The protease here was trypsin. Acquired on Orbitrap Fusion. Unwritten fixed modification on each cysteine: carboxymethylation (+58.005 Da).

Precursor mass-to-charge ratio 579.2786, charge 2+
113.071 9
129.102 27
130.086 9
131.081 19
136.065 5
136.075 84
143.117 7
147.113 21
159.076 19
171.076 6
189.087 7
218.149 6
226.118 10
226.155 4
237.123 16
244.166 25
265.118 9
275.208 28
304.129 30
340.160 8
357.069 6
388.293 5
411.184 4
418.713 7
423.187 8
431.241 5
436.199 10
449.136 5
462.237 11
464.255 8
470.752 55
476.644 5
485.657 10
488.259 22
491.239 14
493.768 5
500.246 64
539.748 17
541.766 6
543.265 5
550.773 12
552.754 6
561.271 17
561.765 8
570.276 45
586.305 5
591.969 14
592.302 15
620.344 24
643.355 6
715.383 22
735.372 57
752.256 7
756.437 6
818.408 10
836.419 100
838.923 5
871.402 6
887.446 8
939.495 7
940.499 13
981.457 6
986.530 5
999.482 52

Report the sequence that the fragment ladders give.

Precursor at m/z 579.2786 and 2+, hence neutral mass 1156.543 Da.

y-ion ladder, read starting at the C-terminus, from H2O plus a proton (19.018):
y1 147.113: +128.095 = K
y2 275.208: +128.095 = K
y3 388.293: +113.085 = L/I
y5 620.344: +232.051 = a gap consistent with A + C(+58.01)
y6 735.372: +115.028 = D
y7 836.419: +101.047 = T
y8 999.482: +163.063 = Y
Last y ion to whole peptide (MH+): 158.07 = a gap consistent with A + S, or G + T

Starting from a proton (1.007), the b series reads from the N-terminus:
b2 159.076: +158.069 = a gap consistent with A + S, or G + T
b4 423.187: +264.111 = a gap consistent with T + Y

The steps fix <gap 158.069>YTD<gap 232.051>LKK, where a mass stands for residues that they leave open. Mass does not tell L from I, so L stands for either.

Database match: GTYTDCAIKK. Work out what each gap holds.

- GT: calculated 158.069, observed 158.069
- C(cm)A: calculated 232.052, observed 232.051
Whole peptide: calculated 1156.543 Da, measured 1156.543.

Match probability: 0.99
Peak labels: 147.11 y1 | 275.21 y2 | 388.29 y3 | 620.34 y5 | 735.37 y6 | 836.42 y7 | 418.71 y7^2 | 999.48 y8 | 500.25 y8^2 | 550.77 y9^2 | 159.08 b2 | 423.19 b4 | 129.10 y1-H2O | 130.09 y1-NH3 | 818.41 y7-H2O | 491.24 y8-H2O^2 | 541.77 y9-H2O^2 | 304.13 b3-H2O | 752.26 b7-H2O | 131.08 a2 | 570.28 parent-H2O^2 | 237.12 int(TY-CO) | 265.12 int(TY) | 449.14 int(TDCA) | 136.08 imm. Y